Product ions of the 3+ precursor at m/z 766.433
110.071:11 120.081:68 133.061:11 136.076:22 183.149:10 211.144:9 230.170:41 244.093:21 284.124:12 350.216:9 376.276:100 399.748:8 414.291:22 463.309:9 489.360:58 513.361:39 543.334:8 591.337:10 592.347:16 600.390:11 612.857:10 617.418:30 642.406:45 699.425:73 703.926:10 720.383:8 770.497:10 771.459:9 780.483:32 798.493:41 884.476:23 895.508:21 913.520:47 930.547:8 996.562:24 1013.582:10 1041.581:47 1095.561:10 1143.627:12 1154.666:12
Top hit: (+229.16)-ALVEGVDQLFTDYQIK(+229.16) (firm)
Mods: a TMT 6/10/11-plex tag on the N-terminus and a TMT 6/10/11-plex tag on K16; Chemical formula: C100[13C]8H171N21[15N]2O31; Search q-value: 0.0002; Protein match: Complement C5 (C5, P01031); Location: 1441-1456; Species: Homo sapiens; Order not shown by the fragments: A1-L2
Assignments: 376.28 y1 | 489.36 y2 | 617.42 y3 | 780.48 y4 | 895.51 y5 | 996.56 y6 | 1143.63 y7 | 414.29 b2 | 513.36 b3 | 642.41 b4 | 699.43 b5 | 798.49 b6 | 913.52 b7 | 1041.58 b8 | 1154.67 b9 | 600.39 y3-NH3 | 770.50 a6 | 1013.58 a8 | 244.09 int(DQ) | 120.08 imm(F) | 136.08 imm(Y) | 230.17 whole tag

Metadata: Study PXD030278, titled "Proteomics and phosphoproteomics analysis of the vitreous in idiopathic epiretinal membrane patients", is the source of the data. Sampled organism(s): Homo sapiens. The sample: material: vitreous humor. The peptides come from proteins digested with trypsin. Which instrument and fragmentation? Orbitrap Exploris 480 and HCD.